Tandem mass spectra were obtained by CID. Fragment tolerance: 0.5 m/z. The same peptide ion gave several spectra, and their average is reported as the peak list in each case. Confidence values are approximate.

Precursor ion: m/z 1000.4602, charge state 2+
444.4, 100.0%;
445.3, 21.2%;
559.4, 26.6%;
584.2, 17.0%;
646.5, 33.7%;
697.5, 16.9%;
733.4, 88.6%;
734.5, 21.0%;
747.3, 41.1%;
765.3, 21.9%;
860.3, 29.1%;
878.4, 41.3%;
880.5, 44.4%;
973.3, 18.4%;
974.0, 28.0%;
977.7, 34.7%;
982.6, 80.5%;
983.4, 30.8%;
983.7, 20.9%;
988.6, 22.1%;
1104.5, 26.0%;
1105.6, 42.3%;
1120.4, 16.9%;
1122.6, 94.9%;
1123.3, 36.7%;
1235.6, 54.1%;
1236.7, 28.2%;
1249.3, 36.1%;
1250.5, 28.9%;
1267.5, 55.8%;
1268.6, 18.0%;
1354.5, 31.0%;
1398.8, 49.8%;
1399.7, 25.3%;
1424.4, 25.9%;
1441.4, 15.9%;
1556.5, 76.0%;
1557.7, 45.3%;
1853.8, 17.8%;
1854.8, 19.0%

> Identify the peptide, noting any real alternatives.
EVDEEYIQNFSSDPSLK
Chance of being right: 99%
Alternative assignments: nothing close

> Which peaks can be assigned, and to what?
444.4 is y4 | 559.4 is y5 | 646.5 is y6 | 733.4 is y7 | 880.5 is y8 | 1122.6 is y10 | 1235.6 is y11 | 1398.8 is y12 | 765.3 is b6 | 878.4 is b7 | 1120.4 is b9 | 1267.5 is b10 | 1354.5 is b11 | 1441.4 is b12 | 1556.5 is b13 | 1853.8 is b16 | 1104.5 is y10-H2O | 584.2 is b5-H2O | 747.3 is b6-H2O | 860.3 is b7-H2O | 988.6 is b8-H2O | 734.5 is y7 M+1 | 1236.7 is y11 M+1 | 1268.6 is b10 M+1 | 1399.7 is y12 M+1 | 1557.7 is b13 M+1 | 1854.8 is b16 M+1

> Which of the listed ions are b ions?
b6, b7, b9, b10, b11, b12, b13 and b16.

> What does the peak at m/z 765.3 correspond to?
What appears at m/z 765.3 is b6, namely the first 6 residues (EVDEEY), charge 1+.